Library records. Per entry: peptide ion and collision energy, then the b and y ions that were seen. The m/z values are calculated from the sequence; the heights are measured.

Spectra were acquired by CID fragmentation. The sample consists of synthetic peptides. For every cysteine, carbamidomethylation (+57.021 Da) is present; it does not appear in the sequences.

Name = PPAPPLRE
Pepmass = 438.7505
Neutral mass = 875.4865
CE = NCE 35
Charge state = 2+
195.11 [10%] [b2]
266.15 [18%] [b3]
306.18 [100%] [y5++]
341.70 [3%] [y6++]
363.20 [2%] [b4]
365.22 [9%] [b7++]
390.22 [96%] [y7++]
417.25 [1%] [y3]
514.30 [13%] [y4]
573.34 [2%] [b6]
611.35 [69%] [y5]
682.39 [26%] [y6]
779.44 [31%] [y7]
//

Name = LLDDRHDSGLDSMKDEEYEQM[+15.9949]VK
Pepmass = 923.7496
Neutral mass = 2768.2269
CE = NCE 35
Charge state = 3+
393.22 [4%] [y3]
457.23 [9%] [b4]
476.73 [4%] [b8++]
505.24 [9%] [b9++]
521.28 [13%] [y4]
561.78 [9%] [b10++]
613.33 [9%] [b5]
619.29 [39%] [b11++]
650.32 [17%] [y5]
657.80 [17%] [y10++]
662.81 [22%] [b12++]
723.32 [9%] [y11++]
728.33 [26%] [b13++]
750.39 [35%] [b6]
766.83 [35%] [y12++]
792.38 [61%] [b14++]
813.38 [39%] [y6]
824.35 [13%] [y13++]
849.89 [70%] [b15++]
865.42 [100%] [b7]
880.89 [9%] [y14++]
909.40 [9%] [y15++]
914.41 [52%] [b16++]
942.42 [17%] [y7]
952.45 [57%] [b8]
978.93 [48%] [b17++]
1009.47 [9%] [b9]
1010.43 [13%] [y17++]
1060.47 [30%] [b18++]
1071.47 [39%] [y8]
1078.96 [22%] [y18++]
1122.55 [52%] [b10]
1124.99 [83%] [b19++]
1157.01 [13%] [y19++]
1186.49 [78%] [y9]
1189.02 [30%] [b20++]
1214.52 [4%] [y20++]
1237.58 [87%] [b11]
1262.53 [26%] [b21++]
1272.04 [9%] [y21++]
1312.07 [17%] [b22++]
1314.59 [22%] [y10]
1324.61 [4%] [b12]
1455.65 [17%] [b13]
1532.66 [4%] [y12]
//

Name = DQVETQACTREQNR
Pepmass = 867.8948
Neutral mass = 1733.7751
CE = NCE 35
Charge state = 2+
343.16 [1%] [b3]
417.22 [4%] [y3]
546.26 [3%] [y4]
573.25 [1%] [b5]
632.30 [21%] [y10++]
702.36 [2%] [y5]
746.35 [2%] [y12++]
772.35 [3%] [b7]
780.84 [2%] [b13++]
803.41 [3%] [y6]
810.38 [100%] [y13++]
1189.53 [2%] [b10]
1318.57 [5%] [b11]
1446.63 [2%] [b12]
1560.67 [4%] [b13]
//

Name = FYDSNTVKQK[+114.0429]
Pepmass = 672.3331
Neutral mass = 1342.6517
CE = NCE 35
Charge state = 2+
261.16 [17%] [y1]
311.14 [14%] [b2]
389.21 [17%] [y2]
426.17 [20%] [b3]
459.75 [3%] [y7++]
513.20 [6%] [b4]
517.31 [100%] [y3]
598.80 [9%] [y9++]
616.38 [43%] [y4]
627.24 [10%] [b5]
717.43 [29%] [y5]
728.29 [11%] [b6]
827.36 [16%] [b7]
831.47 [19%] [y6]
918.50 [26%] [y7]
955.45 [7%] [b8]
1033.53 [41%] [y8]
1083.51 [23%] [b9]
//

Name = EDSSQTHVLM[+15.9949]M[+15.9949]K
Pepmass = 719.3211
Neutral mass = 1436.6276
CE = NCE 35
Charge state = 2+
294.15 [4%] [y2]
441.18 [7%] [y3]
547.20 [4%] [b5]
553.77 [3%] [y9++]
554.27 [17%] [y4]
597.29 [100%] [y10++]
646.27 [8%] [b11++]
648.25 [2%] [b6]
653.34 [8%] [y5]
654.80 [9%] [y11++]
785.31 [5%] [b7]
790.40 [13%] [y6]
884.37 [13%] [b8]
891.44 [11%] [y7]
997.46 [11%] [b9]
1019.50 [2%] [y8]
1144.49 [5%] [b10]
1291.53 [3%] [b11]
//

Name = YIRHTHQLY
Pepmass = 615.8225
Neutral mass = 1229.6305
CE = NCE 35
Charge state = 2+
182.08 [1%] [y1]
295.17 [2%] [y2]
404.71 [13%] [b6++]
423.22 [4%] [y3]
433.26 [6%] [b3]
468.74 [84%] [b7++]
477.75 [5%] [y7++]
525.29 [100%] [b8++]
534.29 [7%] [y8++]
560.28 [8%] [y4]
570.31 [9%] [b4]
661.33 [3%] [y5]
671.36 [7%] [b5]
798.39 [5%] [y6]
808.42 [22%] [b6]
936.48 [4%] [b7]
954.49 [4%] [y7]
//

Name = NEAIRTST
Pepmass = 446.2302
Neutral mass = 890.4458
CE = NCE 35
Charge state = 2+
207.10 [2%] [y2]
244.09 [65%] [b2]
308.15 [3%] [y3]
315.13 [42%] [b3]
386.70 [11%] [b7++]
389.21 [8%] [y7++]
428.21 [94%] [b4]
464.25 [48%] [y4]
577.33 [50%] [y5]
584.32 [5%] [b5]
648.37 [100%] [y6]
685.36 [3%] [b6]
772.39 [9%] [b7]
//

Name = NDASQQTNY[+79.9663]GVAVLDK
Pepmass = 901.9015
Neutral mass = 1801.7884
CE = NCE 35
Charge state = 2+
262.14 [9%] [y2]
301.11 [11%] [b3]
375.22 [100%] [y3]
388.15 [11%] [b4]
474.29 [39%] [y4]
516.20 [11%] [b5]
529.75 [2%] [y9++]
545.33 [75%] [y5]
644.26 [33%] [b6]
701.42 [50%] [y7]
708.33 [15%] [y12++]
745.31 [9%] [b7]
751.85 [37%] [y13++]
787.37 [38%] [y14++]
844.88 [14%] [y15++]
859.35 [11%] [b8]
944.45 [35%] [y8]
1058.49 [43%] [y9]
1102.38 [20%] [b9]
1159.54 [100%] [y10]
1258.47 [37%] [b11]
1287.60 [14%] [y11]
1329.51 [22%] [b12]
1415.66 [4%] [y12]
1428.58 [72%] [b13]
1502.69 [19%] [y13]
1541.66 [23%] [b14]
1573.73 [1%] [y14]
1656.69 [12%] [b15]
//

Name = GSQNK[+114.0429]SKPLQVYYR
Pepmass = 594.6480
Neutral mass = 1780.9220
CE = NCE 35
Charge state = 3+
175.12 [1%] [y1]
273.12 [1%] [b3]
338.18 [7%] [y2]
358.67 [2%] [b6++]
364.69 [1%] [y5++]
387.16 [6%] [b4]
422.72 [28%] [b7++]
469.76 [85%] [y7++]
471.24 [3%] [b8++]
501.25 [34%] [y3]
527.79 [9%] [b9++]
533.81 [33%] [y8++]
577.32 [100%] [y9++]
600.31 [30%] [y4]
629.30 [27%] [b5]
641.35 [13%] [b11++]
698.39 [37%] [y10++]
716.33 [30%] [b6]
722.88 [4%] [b12++]
728.37 [43%] [y5]
755.41 [76%] [y11++]
804.41 [3%] [b13++]
819.44 [12%] [y12++]
841.46 [11%] [y6]
844.43 [24%] [b7]
938.51 [88%] [y7]
1054.56 [2%] [b9]
//

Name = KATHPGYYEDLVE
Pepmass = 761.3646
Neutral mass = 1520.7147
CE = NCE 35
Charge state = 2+
247.13 [1%] [y2]
438.25 [8%] [b4]
581.76 [8%] [b10++]
592.32 [1%] [b6]
638.30 [36%] [b11++]
687.84 [100%] [b12++]
918.45 [2%] [b8]
1047.49 [3%] [b9]
1084.48 [10%] [y9]
1162.52 [4%] [b10]
1275.60 [7%] [b11]
1374.67 [1%] [b12]
//

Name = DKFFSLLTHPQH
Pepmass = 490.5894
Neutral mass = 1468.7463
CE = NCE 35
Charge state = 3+
156.08 [7%] [y1]
191.10 [2%] [y3++]
244.13 [9%] [b2]
259.63 [3%] [y4++]
284.14 [1%] [y2]
310.15 [3%] [y5++]
366.69 [5%] [y6++]
381.19 [13%] [y3]
391.20 [10%] [b3]
423.24 [6%] [y7++]
426.24 [7%] [b7++]
466.75 [13%] [y8++]
476.76 [20%] [b8++]
518.25 [4%] [y4]
538.27 [2%] [b4]
540.29 [33%] [y9++]
545.29 [4%] [b9++]
613.82 [100%] [y10++]
619.29 [10%] [y5]
625.30 [3%] [b5]
657.85 [13%] [b11++]
732.38 [4%] [y6]
738.38 [5%] [b6]
845.46 [1%] [y7]
932.49 [3%] [y8]
//